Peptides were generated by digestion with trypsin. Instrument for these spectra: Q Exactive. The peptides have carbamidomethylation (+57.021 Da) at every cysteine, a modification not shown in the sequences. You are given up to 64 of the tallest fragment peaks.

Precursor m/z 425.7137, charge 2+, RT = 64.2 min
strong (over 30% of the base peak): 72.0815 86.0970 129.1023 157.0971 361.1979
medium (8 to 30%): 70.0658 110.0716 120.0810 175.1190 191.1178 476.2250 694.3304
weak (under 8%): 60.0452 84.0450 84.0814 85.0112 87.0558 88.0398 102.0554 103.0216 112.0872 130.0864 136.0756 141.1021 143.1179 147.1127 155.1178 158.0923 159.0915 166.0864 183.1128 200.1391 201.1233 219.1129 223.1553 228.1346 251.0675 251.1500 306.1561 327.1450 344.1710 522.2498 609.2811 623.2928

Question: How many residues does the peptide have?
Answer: 7 residues.

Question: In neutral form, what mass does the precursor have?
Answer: 849.413 Da, obtained as 2 × (m/z − 1.00728).

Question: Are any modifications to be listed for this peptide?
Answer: None.

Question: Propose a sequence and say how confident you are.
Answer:
  GVAFDWR, near certain, 99%

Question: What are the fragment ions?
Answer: a2 = 129.1023, y2 = 361.1979, imm. V = 72.0815, b2 = 157.0971, imm. F = 120.0810, y5 = 694.3304, y1 = 175.1190, y3 = 476.2250, int AF-CO = 191.1178, a3 = 200.1391, y2-NH3 = 344.1710, y4 = 623.2928, imm. W = 159.0915, b3 = 228.1346, y1-NH3 = 158.0923, int AF = 219.1129, imm. D = 88.0398, imm. R-NH3 = 112.0872

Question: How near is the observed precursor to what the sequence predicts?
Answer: -0.6 ppm, based on a calculated m/z of 425.7139.